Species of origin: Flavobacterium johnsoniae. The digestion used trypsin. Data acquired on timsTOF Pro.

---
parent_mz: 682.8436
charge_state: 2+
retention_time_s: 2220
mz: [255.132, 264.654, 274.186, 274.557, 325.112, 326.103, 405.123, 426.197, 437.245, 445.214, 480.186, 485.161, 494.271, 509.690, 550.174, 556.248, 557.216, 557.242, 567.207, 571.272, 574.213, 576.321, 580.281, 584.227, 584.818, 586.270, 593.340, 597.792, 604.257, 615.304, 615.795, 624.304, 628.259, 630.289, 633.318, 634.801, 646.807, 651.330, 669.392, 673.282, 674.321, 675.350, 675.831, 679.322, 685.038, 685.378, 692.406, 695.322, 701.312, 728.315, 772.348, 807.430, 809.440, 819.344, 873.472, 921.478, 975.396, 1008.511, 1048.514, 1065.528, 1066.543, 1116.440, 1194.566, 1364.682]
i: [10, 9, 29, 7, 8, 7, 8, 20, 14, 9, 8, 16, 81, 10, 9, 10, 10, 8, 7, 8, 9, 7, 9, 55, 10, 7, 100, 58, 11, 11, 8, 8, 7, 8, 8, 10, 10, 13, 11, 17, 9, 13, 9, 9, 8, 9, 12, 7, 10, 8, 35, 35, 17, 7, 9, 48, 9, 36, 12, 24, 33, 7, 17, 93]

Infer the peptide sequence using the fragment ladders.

The uncharged mass of the precursor at m/z 682.8436 (2+) is 1363.673 Da.

y ions, from the C-terminus, starting at water plus a proton (19.018):
y2 274.186: +255.168 = possibly R + V
y3 437.245: +163.059 = Y
y4 494.271: +57.026 = G
y5 593.340: +99.069 = V
y6 692.406: +99.066 = V
y7 807.430: +115.024 = D
y8 921.478: +114.048 = N
y9 1008.511: +87.033 = S
y10 1065.528: +57.017 = G
y11 1194.566: +129.038 = E
Gap from the last y ion to MH+: 170.11 = possibly A + V, or G + L/I

b ions, from the N-terminus, starting at a proton (1.007):
b 673.282: +672.275 = an open gap
b 772.348: +99.066 = V

These singly charged ions give only part of the sequence: (170.11 Da)EGSNDVVGY(255.168 Da).

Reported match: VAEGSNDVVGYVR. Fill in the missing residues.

Gap 170.11 -> VA (170.106)
Gap 255.168 -> VR (255.170)
Calculated mass 1363.673 Da; observed 1363.673 Da.

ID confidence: very high
Peak assignments: y5 (593.340), p (1364.682), y4 (494.271), y11²⁺ (597.792), y8 (921.478), y9 (1008.511), b8 (772.348), y7 (807.430), y2 (274.186), y10 (1065.528), b5-H2O (426.197), b7 (673.282), y11 (1194.566), y3 (437.245), y6 (692.406), y10-NH3 (1048.514), p-NH3²⁺ (674.321), y12²⁺ (633.318), y12-H2O²⁺ (624.304), y5-NH3 (576.321)